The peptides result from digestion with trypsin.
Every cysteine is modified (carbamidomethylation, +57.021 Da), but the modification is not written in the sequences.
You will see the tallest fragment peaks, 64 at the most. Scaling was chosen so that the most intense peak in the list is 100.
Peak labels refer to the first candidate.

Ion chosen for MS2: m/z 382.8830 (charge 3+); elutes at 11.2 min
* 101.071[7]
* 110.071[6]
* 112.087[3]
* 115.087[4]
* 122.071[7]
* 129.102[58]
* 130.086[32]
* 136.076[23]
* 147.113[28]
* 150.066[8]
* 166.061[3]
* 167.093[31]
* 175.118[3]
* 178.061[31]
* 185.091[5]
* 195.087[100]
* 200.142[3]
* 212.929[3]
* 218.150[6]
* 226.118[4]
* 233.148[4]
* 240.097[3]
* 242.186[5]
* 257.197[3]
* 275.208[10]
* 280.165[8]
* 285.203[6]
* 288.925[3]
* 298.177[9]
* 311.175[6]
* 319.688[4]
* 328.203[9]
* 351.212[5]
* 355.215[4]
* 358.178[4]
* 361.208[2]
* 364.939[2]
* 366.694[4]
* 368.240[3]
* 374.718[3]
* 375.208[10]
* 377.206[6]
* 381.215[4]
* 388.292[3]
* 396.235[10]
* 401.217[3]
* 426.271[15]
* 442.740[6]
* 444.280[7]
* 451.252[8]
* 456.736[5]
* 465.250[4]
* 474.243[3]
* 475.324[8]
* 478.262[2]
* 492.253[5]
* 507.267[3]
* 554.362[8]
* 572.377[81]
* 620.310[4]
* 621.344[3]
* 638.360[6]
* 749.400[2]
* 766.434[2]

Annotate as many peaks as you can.
129.10 is y1-18; 130.09 is y1-17; 147.11 is y1; 136.08 is immonium Y; 375.21 is b6-17(2+); 101.07 is immonium Q; 285.20 is b2; 377.21 is precursor-17(3+); 311.18 is b5-17(2+); 218.15 is y2; 456.74 is b7-17(2+); 381.22 is y3; 465.25 is b7(2+); 319.69 is b5(2+); 620.31 is y5-17; 374.72 is b6-18(2+); 621.34 is b5-17; 112.09 is immonium R-17; 766.43 is b6; 749.40 is b6-17

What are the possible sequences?
RKPQQQYAK - 0.99

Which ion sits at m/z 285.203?
m/z: 285.203 | Ion: b2 | Description: the first 2 residues (RK), charge 1+